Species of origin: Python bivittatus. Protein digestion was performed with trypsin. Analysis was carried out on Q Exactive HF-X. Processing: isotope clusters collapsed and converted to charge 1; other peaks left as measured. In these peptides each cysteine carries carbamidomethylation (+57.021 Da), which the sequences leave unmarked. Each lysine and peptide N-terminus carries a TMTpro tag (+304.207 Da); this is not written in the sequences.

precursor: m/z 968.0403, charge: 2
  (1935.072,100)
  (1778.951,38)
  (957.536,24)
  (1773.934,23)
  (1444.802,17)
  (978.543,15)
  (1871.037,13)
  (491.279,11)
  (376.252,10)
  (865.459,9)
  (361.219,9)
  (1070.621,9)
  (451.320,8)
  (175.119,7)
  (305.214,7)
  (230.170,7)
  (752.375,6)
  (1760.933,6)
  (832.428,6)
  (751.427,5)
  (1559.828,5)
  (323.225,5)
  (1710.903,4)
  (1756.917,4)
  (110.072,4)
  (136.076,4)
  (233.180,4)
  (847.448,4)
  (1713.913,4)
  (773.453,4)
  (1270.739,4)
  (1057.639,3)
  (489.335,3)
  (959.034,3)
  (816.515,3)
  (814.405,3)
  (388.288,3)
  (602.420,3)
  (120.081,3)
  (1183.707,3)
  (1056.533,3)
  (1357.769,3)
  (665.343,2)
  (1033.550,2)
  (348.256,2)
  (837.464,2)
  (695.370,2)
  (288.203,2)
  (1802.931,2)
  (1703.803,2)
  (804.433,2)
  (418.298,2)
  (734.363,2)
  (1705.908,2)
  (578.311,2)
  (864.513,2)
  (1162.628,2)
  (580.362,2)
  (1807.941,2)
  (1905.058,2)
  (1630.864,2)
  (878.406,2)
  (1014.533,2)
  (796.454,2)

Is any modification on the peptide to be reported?
No reportable modification.

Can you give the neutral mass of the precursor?
Result 1934.066 Da; calc: (m/z − 1.00728) × 2.

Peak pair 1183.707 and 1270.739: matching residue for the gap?
Delta = 87.032; match: serine (S) (residue mass 87.032).

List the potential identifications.
ADSSSILPSPLSISTR
Match confidence: secure

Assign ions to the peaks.
175.119: y1; 305.214: tag ion; 348.256: a1; 376.252: b1; 491.279: b2; 578.311: b3; 665.343: b4; 734.363: b5-18; 752.375: b5; 773.453: y7; 837.464: a6; 847.448: b6-18; 865.459: b6; 957.536: y9; 959.034: prec-18^2+; 978.543: b7; 1070.621: y10; 1162.628: b9; 1183.707: y11; 1270.739: y12; 1357.769: y13; 1444.802: y14; 1559.828: y15; 1935.072: prec

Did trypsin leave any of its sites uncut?
No, none.

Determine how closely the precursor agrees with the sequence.
Using the theoretical m/z of 968.0395, one obtains an error of +0.8 ppm.

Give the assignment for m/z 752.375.
What appears at m/z 752.375 is b5, namely the first 5 residues (ADSSS), charge 1+.

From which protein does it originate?
TBC1 domain family member 9B-like (LOC103067812, A0A9F2RCM4), residues 357 to 372.